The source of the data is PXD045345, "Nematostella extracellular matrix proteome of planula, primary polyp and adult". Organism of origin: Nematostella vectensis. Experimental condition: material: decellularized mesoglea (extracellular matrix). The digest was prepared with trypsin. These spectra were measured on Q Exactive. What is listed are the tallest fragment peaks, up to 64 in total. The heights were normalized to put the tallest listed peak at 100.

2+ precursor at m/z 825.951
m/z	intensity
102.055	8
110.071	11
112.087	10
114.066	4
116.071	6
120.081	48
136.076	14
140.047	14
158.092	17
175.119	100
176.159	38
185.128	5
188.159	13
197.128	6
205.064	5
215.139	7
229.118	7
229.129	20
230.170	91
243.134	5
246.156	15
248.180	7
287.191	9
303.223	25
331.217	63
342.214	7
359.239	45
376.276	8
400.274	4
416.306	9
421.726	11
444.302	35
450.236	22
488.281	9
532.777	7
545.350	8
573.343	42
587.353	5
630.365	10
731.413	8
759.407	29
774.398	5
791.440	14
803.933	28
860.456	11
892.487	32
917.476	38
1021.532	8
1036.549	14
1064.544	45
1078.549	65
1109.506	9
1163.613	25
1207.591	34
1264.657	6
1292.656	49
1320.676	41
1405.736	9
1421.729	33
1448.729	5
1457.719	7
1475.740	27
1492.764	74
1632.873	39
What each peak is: 175.119 -> y1 +R, 246.156 -> y2 +A, 359.239 -> y3 +I, 488.281 -> y4 +E, 587.353 -> y5 +V, 791.440 -> y7 +GF, 892.487 -> y8 +T, 1021.532 -> y9 +Q(deam), 1078.549 -> y10 +G, 1207.591 -> y11 +E, 1320.676 -> y12 +L, 331.217 -> b1 +(tmt)-T, 444.302 -> b2 +L, 573.343 -> b3 +E, 630.365 -> b4 +G, 759.407 -> b5 +Q(deam), 860.456 -> b6 +T, 917.476 -> b7 +G, 1064.544 -> b8 +F, 1163.613 -> b9 +V, 1292.656 -> b10 +E, 1405.736 -> b11 +I, 158.092 -> y1-NH3, 229.129 -> y2-NH3, 342.214 -> y3-NH3, 303.223 -> a1, 416.306 -> a2, 545.350 -> a3, 731.413 -> a5, 1036.549 -> a8, 1264.657 -> a10, 185.128 -> internal IA, 215.139 -> internal LE-CO, 229.118 -> internal VE, 243.134 -> internal LE, 102.055 -> imm E, 112.087 -> imm R-NH3, 120.081 -> imm F, 230.170 -> whole tag
Best hit: (tmt)-TLEGQ(deam)TGFVEIAR [99%]
PTMs: a TMT 6/10/11-plex tag on the N-terminus and deamidation on Q5 | Monoisotopic mass: 1649.8827 Da | Intensity explained: 71% | Bonds covered: 12 of 12 | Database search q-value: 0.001 | Residues the ladder does not order: none